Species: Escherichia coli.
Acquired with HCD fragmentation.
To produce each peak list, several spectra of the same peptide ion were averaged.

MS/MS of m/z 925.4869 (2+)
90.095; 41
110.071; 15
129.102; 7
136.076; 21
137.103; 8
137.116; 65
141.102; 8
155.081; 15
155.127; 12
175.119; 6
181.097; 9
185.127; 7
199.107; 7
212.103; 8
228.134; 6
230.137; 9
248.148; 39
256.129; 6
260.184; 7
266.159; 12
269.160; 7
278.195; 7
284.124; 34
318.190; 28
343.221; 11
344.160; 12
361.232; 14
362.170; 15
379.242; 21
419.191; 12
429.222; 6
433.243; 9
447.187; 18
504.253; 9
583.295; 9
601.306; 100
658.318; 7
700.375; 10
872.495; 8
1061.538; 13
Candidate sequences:
1) EK[Label:13C(6)15N(2)]INPAGAPTYVPGEYK[Label:13C(6)15N(2)], 0.99
Formula: C72[13C]12H128N16[15N]4O26
Bonds covered: 8 of 16
Fragment annotation:
136.08: immonium Y
137.12: y1-H2O+
155.08: PG internal
155.13: y1+
181.10: PT-H2O internal
199.11: PT internal
212.10: NP internal
228.13: IN internal
248.15: b2-H2O+
266.16: b2+
284.12: PGE internal
318.19: y2+
344.16: PTY-H2O internal
361.23: b3-H2O+
362.17: PTY internal
379.24: b3+
429.22: y3-H2O+
447.19: PGEY internal
504.25: y4+
583.30: y5-H2O+
601.31: y5+
700.38: y6+
1061.54: y9+